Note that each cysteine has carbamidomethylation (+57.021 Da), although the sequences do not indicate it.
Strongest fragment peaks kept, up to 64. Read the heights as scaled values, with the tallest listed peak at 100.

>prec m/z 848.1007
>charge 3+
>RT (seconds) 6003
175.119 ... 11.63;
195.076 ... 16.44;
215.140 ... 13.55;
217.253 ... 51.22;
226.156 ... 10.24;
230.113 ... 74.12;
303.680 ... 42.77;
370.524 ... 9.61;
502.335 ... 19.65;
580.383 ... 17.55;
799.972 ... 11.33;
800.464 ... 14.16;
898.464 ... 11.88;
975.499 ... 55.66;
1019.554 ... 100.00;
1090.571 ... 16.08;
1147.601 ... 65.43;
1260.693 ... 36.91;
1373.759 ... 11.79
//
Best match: TQYSFSDDPKLLGAPTGFDITIR
Confidence: 90%
PTMs: none
Mass error: +2.0 ppm
Explained intensity: 66%
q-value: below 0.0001
From protein: Formate--tetrahydrofolate ligase (fhs, Q59925)
Order taken from the database: T1-Q2, Y3-D8, P9-K10, P15-D19, I20-I22
Interpreted peaks: [(1019.554, "y9"), (230.113, "b2"), (1147.601, "y11"), (1260.693, "y12"), (502.335, "y4"), (580.383, "int. PKLLGA"), (1090.571, "y10"), (215.140, "int. IT"), (1373.759, "y13"), (175.119, "y1"), (799.972, "y15++"), (226.156, "int. PK")]

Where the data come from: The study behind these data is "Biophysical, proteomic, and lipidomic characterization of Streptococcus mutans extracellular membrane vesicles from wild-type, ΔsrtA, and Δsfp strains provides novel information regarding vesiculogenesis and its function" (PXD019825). This one is from Streptococcus mutans serotype C. Cleavage enzyme: trypsin. Spectra from Q Exactive HF.